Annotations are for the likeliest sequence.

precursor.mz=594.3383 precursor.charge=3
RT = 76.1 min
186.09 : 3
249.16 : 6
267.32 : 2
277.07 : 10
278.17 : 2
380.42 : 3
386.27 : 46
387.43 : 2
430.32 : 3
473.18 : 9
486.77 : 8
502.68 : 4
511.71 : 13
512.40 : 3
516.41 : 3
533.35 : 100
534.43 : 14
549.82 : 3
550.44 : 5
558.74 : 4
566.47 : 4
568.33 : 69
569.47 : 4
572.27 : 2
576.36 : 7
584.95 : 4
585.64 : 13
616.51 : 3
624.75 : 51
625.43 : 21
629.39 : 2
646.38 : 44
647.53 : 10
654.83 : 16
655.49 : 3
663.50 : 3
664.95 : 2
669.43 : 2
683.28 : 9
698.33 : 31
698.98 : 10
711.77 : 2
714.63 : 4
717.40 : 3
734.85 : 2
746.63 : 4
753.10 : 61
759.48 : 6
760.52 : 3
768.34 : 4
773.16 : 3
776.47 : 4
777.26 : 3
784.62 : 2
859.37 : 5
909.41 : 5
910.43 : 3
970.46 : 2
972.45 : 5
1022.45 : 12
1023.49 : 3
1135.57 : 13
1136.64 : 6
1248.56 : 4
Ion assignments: y4 = 533.35 | b10++ = 568.33 | y13++ = 753.10 | b11++ = 624.75 | y3 = 386.27 | y5 = 646.38 | b12++ = 698.33 | y11++ = 654.83 | y4 13C = 534.43 | b9++ = 511.71 | b10 = 1135.57 | b9 = 1022.45 | b2 = 277.07 | y5 13C = 647.53 | b6 = 683.28 | b4 = 473.18 | b10 13C = 1136.64 | a2 = 249.16 | y6 = 759.48 | b8 = 909.41 | b11 = 1248.56 | y9++ = 549.82 | b9 13C = 1023.49 | y6 13C = 760.52 | b8 13C = 910.43 | y3 13C = 387.43 | y5-NH3 = 629.39
Assignment: FEPVPLPEILIFPNR (prob. 99%)
PTMs: none
Formula: C87H133N19O21
Monoisotopic mass: 1779.9923 Da
Explained intensity: 77%
Cleavages seen: 8 of 14
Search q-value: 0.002
Protein match: McrD (methyl-coenzyme M reductase operon protein D) (mcrD, A0AAT8XUI9)
Residues: 6-20
Observed mass: 1779.993 Da

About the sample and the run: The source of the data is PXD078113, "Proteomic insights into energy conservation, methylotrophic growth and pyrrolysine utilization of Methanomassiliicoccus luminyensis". This sample is of Methanomassiliicoccus luminyensis B10 origin. The study compares the proteome of the hydrogen-dependent methylotrophic methanogen Methanomassiliicoccus luminyensis grown on different methyl substrates (methanol, methanol plus acetate, methanol plus trimethylamine, trimethylamine alone) in triplicate cultures. It examines methyltransferases, energy conservation complexes and pyrrolysine utilization, including amber codon readthrough. Experimental condition: strain: B10 (DSM 25720); material: cell pellet; medium: Mpt1 medium with 16.7 mM trimethylamine; setting: anoxic batch culture, H2/CO2 80:20, 37 °C, dark; time: early exponential growth phase; extract: whole-cell protein, SDS-PAGE in-gel digest. The proteins underwent trypsin digestion. Fragmentation by CID; spectra measured on LTQ Orbitrap. MS2 resolution: low (0.5 m/z tolerance).